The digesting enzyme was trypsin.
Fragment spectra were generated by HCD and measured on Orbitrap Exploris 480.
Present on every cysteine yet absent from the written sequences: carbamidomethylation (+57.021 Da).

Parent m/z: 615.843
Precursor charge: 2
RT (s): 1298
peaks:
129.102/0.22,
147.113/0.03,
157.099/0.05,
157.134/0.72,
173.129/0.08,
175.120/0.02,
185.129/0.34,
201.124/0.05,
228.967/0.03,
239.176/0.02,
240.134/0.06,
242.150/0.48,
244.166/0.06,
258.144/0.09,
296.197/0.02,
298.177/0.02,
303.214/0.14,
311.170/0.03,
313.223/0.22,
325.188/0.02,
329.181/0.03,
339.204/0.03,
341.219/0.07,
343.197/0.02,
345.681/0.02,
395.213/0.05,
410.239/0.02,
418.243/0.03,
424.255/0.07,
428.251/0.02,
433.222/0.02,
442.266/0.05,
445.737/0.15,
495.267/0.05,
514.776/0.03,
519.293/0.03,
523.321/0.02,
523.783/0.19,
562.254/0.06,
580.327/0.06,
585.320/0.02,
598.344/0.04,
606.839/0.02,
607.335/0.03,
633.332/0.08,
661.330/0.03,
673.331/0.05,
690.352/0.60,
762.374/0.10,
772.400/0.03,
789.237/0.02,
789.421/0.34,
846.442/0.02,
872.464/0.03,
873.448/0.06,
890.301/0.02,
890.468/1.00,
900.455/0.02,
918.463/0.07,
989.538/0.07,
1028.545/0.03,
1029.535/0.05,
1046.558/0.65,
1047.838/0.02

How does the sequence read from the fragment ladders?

Neutral mass 1229.671 Da (precursor m/z 615.843, 2+).

Reading the y ions from the C-terminus, with water plus a proton (19.018) as the start:
y1 147.113: +128.095 = K
y2 303.214: +156.101 = R
y3 418.243: +115.029 = D
y4 519.293: +101.050 = T
y5 633.332: +114.039 = N
y6 690.352: +57.020 = G
y7 789.421: +99.069 = V
y8 890.468: +101.047 = T
y9 989.538: +99.070 = V
y10 1046.558: +57.020 = G
Final y -> MH+: 184.12 = a gap consistent with A + L/I

The b series is read from the N-terminus and starts from a proton (1.007):
b2 185.129: +184.122 = a gap consistent with A + L/I
b3 242.150: +57.021 = G
b4 341.219: +99.069 = V
b5 442.266: +101.047 = T

Result: [gap 184.122]GVTVGNTDRK, incomplete where a mass is shown.

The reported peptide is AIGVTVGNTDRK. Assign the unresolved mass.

Gap 184.122 -> AI (184.121)
Whole peptide: calculated 1229.673 Da, measured 1229.671.

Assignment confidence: secure, 99%
Peak labels: 129.102 is y1-H2O | 147.113 is y1 | 157.099 is int(GV) | 157.134 is a2 | 173.129 is int(VT-CO) | 185.129 is b2 | 201.124 is int(VT) | 240.134 is int(GVT-H2O) | 242.150 is b3 | 258.144 is int(GVT) | 303.214 is y2 | 313.223 is a4 | 341.219 is b4 | 345.681 is y6++ | 395.213 is y7++ | 418.243 is y3 | 424.255 is b5-H2O | 442.266 is b5 | 445.737 is y8++ | 514.776 is y10-H2O++ | 519.293 is y4 | 523.321 is b6-H2O | 523.783 is y10++ | 580.327 is y11++ | 606.839 is prec-H2O++ | 607.335 is prec-NH3++ | 633.332 is y5 | 673.331 is y6-NH3 | 690.352 is y6 | 772.400 is y7-NH3 | 789.421 is y7 | 872.464 is y8-H2O | 873.448 is y8-NH3 | 890.468 is y8 | 989.538 is y9 | 1028.545 is y10-H2O | 1029.535 is y10-NH3 | 1046.558 is y10